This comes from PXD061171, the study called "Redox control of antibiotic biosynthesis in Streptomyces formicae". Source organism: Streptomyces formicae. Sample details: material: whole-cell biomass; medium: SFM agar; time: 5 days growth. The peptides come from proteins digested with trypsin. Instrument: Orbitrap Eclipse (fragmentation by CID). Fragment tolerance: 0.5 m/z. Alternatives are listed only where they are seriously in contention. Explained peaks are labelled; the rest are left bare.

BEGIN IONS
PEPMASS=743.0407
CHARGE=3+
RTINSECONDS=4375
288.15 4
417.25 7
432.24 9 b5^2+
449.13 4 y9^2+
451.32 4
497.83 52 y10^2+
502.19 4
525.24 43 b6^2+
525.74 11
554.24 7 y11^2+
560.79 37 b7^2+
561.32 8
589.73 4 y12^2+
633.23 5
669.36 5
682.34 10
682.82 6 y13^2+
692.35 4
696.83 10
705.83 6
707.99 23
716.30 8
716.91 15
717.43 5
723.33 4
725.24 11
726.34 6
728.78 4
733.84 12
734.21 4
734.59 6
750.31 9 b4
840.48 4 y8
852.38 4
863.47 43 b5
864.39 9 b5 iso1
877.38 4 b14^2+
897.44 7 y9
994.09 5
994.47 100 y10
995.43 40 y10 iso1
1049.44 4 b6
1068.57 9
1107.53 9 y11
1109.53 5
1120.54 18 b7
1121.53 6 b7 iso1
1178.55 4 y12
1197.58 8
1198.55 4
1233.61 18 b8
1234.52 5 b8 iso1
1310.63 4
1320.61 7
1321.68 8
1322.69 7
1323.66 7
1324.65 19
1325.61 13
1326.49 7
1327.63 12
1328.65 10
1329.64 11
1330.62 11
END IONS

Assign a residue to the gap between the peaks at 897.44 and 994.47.
The spacing of 97.03 matches proline (P), whose residue mass is 97.05.

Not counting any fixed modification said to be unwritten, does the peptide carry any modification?
Yes, it carries a TMTpro tag on the N-terminus.

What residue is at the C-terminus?
The residue is arginine (R).

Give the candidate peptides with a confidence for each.
1. (tmtpro)-TDNDLWALPGGGHDIGER (prob. 99%)

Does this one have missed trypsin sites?
The peptide contains none.

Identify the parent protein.
MutT-like protein (KY5_2559c, A0A291Q7V8), residues 39 to 56.